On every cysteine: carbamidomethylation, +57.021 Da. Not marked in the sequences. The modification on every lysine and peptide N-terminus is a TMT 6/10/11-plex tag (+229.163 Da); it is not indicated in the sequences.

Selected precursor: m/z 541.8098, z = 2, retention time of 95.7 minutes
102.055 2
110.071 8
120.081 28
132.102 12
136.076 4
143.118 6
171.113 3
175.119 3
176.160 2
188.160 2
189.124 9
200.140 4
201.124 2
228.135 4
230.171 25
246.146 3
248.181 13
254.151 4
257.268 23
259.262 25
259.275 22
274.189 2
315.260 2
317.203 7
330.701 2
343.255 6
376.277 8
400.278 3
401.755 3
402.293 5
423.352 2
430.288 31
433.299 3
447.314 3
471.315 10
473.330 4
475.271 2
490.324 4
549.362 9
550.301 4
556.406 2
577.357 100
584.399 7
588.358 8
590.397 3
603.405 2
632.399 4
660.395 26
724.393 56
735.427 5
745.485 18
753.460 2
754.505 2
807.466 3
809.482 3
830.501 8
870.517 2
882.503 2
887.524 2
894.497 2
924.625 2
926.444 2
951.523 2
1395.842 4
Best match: SLFM(ox)IGGL
Certainty: 0.99
Modifications: oxidation on M4 | Molecular formula: C47[13C]4H84N9[15N]O13S | Calculated monoisotopic mass: 1081.6045 Da | Error: +0.5 ppm | Bond coverage: 7 of 7 | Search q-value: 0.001 | Protein match: NADH dehydrogenase-like protein YumB (yumB, O05267) | Neutral mass: 1081.605 Da | Termini: one end was not made by the enzyme
Ion assignments: [(120.081, "imm. F"), (132.102, "y1"), (171.113, "y2-H2O"), (189.124, "y2"), (228.135, "y3-H2O"), (230.171, "tag ion"), (246.146, "y3"), (317.203, "b1"), (402.293, "a2"), (430.288, "b2"), (549.362, "a3"), (577.357, "b3"), (660.395, "b4-CH4SO"), (724.393, "b4"), (830.501, "b6-CH4SO"), (887.524, "b7-CH4SO"), (894.497, "b6"), (951.523, "b7")]

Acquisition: The sample was obtained from Bacillus subtilis PY79. The sample: strain: PY79; material: mature spores; extract: high pH reversed-phase peptide fraction; fraction: 7. The digesting enzyme was trypsin. Instrument = Orbitrap Fusion.